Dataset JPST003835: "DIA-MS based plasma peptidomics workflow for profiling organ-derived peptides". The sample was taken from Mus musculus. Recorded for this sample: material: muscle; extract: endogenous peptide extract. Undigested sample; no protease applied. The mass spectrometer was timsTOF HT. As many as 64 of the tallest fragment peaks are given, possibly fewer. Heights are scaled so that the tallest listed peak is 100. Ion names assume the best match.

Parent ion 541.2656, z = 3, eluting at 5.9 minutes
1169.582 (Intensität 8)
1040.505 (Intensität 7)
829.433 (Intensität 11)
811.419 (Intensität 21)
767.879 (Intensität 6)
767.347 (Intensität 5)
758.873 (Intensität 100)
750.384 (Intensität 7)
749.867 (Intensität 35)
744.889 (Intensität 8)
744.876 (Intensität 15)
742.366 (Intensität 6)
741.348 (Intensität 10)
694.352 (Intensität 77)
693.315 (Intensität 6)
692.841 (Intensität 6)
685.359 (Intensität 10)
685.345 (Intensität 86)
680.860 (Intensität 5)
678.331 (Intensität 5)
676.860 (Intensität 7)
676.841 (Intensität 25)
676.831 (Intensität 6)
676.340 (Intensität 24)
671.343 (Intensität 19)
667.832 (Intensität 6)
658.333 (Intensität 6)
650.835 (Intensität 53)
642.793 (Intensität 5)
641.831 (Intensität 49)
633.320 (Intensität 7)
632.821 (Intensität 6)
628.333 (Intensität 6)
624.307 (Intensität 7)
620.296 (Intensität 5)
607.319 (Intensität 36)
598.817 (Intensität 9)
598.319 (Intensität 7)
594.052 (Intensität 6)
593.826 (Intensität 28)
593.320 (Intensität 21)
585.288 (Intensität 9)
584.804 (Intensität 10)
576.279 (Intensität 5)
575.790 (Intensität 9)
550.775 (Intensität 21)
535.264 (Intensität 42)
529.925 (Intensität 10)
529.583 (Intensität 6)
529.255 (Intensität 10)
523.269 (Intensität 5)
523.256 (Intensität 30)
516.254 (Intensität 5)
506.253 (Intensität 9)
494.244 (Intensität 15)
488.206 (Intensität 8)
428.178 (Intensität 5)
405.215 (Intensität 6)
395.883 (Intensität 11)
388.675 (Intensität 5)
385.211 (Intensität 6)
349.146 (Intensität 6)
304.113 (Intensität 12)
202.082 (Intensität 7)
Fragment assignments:
y14++ 767.879
b2+ 202.082
b3+ 349.146
b7+ 829.433
b10++ 550.775
b11++ 607.319
b12++ 650.835
b13++ 694.352
b14++ 758.873
y3-H2O+ 304.113
y10-H2O+ 1040.505
b7-H2O+ 811.419
b11-H2O++ 598.319
b12-H2O++ 641.831
b13-H2O++ 685.345
b14-H2O++ 749.867
precursor-H2O+++ 535.264
int(PSSI) 385.211
b11-H2O++ M+1 598.817
Top hit: SNFKSKHPSSISSES
Chance of being right: 0.99
Competing matches: none found
Mods: none
Share of listed intensity explained: 58%
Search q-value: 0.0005
Taxon: Mus musculus
Observed mass: 1620.775 Da